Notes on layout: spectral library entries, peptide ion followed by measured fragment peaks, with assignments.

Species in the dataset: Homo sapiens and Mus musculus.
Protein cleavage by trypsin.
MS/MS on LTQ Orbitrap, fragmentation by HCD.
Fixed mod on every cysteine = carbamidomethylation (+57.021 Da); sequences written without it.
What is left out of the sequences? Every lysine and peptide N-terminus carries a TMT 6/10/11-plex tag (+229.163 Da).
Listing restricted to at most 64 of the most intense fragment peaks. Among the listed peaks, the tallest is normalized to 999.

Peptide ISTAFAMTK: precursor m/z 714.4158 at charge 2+
110.071 33
120.080 94 Imm-F
124.087 134
133.043 34
159.091 53
173.149 55
176.159 34
178.344 33
178.351 96
186.152 60
188.159 44
230.170 999 cleaved tag
242.113 47
248.180 36
298.191 167
301.243 56
312.189 543
315.259 215 a1
326.702 100
329.238 87
333.086 35
340.699 445
343.254 242 b1
376.275 272 y1
383.244 155
397.241 87
430.286 101 b2
457.297 69
460.223 220
467.221 35
472.296 214
477.323 133 y2
488.294 32
503.339 42 a3
514.318 76
531.334 114 b3
567.237 54
574.376 46 a4
591.263 181
602.370 171 b4
608.363 114 y3
614.290 55
615.365 229
643.360 323
676.352 50
679.400 115 y4
680.392 95
686.402 51
704.347 93
705.853 38
721.443 53 a5
733.374 53
749.438 183 b5
820.475 180 b6
826.468 106 y5
848.399 78
897.505 64 y6
951.515 75 b7
998.552 52 y7
1085.580 139 y8
1198.667 34
1269.705 79
1272.711 74
1273.711 146
Est. probability: 99%

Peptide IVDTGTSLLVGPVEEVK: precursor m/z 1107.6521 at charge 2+
110.071 59
120.080 199
155.081 105
165.102 51
169.097 93
169.133 149
178.350 999
197.128 130
212.102 72
226.118 71
230.113 103
230.169 732 cleaved tag
230.176 71
235.118 132
240.097 62
248.180 260
252.133 102
254.113 70
270.144 71
276.134 62
309.154 62
315.259 180 a1
325.186 96
343.254 212 b1
376.276 242 y1
398.202 96
400.276 80
442.323 79 b2
470.235 55
475.345 86 y2
487.261 75
501.323 89
557.349 262 b3
616.350 346
715.418 75 b5
717.395 74
733.431 76 y4
745.391 298
816.464 62 b6
834.407 119
846.439 116
869.972 50
870.477 61
874.434 606
885.484 84 b7-18
893.028 111
903.497 122 b7
918.496 115
929.547 67 y6
959.524 55
986.570 156 y7
987.513 54
998.570 71 b8-18
1016.578 111 b8
1102.544 680
1129.665 95 b9
1144.568 67
1229.724 54
1233.584 164
1304.619 104
1391.747 53
1588.813 54
1589.814 59
1835.993 81
Est. probability: 99%

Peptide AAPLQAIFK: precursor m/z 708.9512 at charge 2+
110.071 69
120.080 135 Imm-F
136.075 51
169.097 41 AP internal
173.149 41
175.118 63
175.156 25
176.159 45
178.344 33
178.350 176
183.149 103 PL-28 internal
186.152 45
188.159 77
200.102 41 QA internal
211.143 62 PL internal
230.170 999 cleaved tag
230.176 52
242.149 29 LQ internal
248.180 97
273.212 307 a1
282.181 32 APL internal
299.207 27
301.207 735 b1
313.186 66 LQA internal
339.202 194 PLQ internal
343.254 37
344.249 323 a2
372.244 746 b2
376.275 451 y1
410.239 261 APLQ internal
456.337 36
469.297 81 b3
481.276 44
495.328 32
523.343 514 y2
536.308 36
554.385 107 a4
582.380 164 b4
594.359 29
599.407 47
636.427 264 y3
673.369 29
674.374 31
682.443 87
702.345 26
753.481 69 a6
762.434 50
781.475 344 b6
817.511 27
818.496 87 y5-17
835.522 176 y5
866.564 39 a7
887.531 27
888.534 42
894.559 179 b7
948.605 100 y6
1041.628 67 b8
1045.659 497 y7
1116.696 160 y8
1187.732 66
1258.771 119
1259.769 224
1261.778 95
1262.776 152
Est. probability: 99%